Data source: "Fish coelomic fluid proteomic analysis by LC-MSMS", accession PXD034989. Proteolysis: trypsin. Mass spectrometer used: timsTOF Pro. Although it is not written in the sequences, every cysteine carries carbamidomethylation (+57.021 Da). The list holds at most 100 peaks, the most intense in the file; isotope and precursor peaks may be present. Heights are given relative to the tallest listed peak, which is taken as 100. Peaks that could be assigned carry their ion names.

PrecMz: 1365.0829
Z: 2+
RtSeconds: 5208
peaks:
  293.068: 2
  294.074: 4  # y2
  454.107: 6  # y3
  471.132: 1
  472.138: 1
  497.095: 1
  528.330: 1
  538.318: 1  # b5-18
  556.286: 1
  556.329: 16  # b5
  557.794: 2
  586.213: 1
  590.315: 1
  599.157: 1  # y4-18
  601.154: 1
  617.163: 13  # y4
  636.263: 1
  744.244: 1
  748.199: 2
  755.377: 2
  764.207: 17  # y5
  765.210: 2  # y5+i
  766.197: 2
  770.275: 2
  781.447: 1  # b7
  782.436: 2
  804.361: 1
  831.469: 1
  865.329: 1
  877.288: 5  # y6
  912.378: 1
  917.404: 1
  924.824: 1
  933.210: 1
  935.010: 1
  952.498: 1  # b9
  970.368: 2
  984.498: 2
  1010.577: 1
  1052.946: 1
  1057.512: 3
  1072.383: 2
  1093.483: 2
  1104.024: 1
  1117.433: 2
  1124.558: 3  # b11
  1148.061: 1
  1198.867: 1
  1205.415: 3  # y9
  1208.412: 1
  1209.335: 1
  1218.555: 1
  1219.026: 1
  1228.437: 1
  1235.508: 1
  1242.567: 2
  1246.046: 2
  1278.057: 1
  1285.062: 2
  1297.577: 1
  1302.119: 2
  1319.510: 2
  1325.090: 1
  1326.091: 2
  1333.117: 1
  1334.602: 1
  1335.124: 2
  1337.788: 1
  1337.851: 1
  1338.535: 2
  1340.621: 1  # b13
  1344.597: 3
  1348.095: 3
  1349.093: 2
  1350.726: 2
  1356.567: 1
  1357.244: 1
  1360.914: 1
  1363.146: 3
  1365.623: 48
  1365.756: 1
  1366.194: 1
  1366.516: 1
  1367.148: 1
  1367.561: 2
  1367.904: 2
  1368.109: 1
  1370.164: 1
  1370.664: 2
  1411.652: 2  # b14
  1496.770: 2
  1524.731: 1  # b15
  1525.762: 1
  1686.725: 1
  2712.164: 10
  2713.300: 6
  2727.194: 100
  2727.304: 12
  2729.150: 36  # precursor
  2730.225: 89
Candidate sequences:
- TLVELPQGNGDDTALNDVIM(ox)YCCD [0.90]
Mass error: -5.6 ppm
Intensity explained: 23%
Order not shown by the fragments: T1-L5, P6-Q7, G8-N9, G10-D11, D12-T13, N16-V18, C23-D24